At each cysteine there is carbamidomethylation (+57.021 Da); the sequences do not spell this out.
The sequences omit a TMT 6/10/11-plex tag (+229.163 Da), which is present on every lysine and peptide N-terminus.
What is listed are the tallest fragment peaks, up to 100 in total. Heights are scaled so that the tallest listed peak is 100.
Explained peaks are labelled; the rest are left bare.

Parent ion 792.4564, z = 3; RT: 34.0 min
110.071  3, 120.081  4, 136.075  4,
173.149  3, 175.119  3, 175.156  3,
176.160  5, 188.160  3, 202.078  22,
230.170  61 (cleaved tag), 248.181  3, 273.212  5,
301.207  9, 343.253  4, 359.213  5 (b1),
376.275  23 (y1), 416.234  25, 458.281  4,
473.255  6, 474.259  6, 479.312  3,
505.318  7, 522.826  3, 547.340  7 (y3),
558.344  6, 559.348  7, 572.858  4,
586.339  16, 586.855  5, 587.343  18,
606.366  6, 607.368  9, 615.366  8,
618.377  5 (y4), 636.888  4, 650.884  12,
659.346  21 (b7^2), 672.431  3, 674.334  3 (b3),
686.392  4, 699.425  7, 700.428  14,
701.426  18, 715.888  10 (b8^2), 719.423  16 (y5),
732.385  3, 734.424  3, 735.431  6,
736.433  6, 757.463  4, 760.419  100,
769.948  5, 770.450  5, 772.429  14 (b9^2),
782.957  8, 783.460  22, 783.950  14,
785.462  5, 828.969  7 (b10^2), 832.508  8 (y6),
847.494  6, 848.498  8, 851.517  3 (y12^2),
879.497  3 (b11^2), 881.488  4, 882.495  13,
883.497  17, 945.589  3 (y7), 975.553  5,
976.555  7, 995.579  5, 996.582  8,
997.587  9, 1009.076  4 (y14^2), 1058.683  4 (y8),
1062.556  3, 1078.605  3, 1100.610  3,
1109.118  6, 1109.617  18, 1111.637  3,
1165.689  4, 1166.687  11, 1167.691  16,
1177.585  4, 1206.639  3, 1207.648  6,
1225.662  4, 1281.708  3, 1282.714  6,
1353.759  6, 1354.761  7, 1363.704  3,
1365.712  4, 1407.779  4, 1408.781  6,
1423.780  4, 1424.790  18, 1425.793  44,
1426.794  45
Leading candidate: EWEGNKDILITAGNK - 0.99
Mods: only the fixed ones
Chemical formula: C98[13C]12H178N23[15N]3O31
Residues the ladder does not order: W2-E3, G4-D7, G13-N14

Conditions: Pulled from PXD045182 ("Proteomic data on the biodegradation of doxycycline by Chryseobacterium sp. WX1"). The sample analysed here came from Chryseobacterium sp. P567. The sample: strain: WX1; material: cells; time: 24 h; medium: doxycycline degradation medium. The digestion used trypsin. The instrument was Orbitrap Exploris 480, and the fragmentation method was HCD.